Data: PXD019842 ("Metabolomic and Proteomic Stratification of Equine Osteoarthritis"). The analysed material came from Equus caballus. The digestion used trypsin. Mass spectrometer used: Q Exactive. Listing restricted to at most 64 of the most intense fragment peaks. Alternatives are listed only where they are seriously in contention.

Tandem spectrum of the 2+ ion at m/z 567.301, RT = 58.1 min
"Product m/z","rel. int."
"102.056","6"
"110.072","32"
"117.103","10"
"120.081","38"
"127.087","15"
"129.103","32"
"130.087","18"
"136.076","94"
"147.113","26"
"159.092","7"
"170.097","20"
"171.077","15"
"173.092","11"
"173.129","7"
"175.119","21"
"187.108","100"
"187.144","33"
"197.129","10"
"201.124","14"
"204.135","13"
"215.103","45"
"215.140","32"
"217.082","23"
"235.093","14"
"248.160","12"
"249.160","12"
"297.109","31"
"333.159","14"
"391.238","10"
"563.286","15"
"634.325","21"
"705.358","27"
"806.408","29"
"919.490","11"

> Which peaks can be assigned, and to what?
y1 147.113, y3 391.238, y5 563.286, y6 634.325, y7 705.358, y8 806.408, y9 919.490, b2 215.103, y1-18 129.103, y1-17 130.087, a2 187.108

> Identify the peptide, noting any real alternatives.
DVITAAGDMLK
How sure: 99%

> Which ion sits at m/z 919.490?
m/z 919.490 represents y9, namely the last 9 residues (ITAAGDMLK), charge 1+.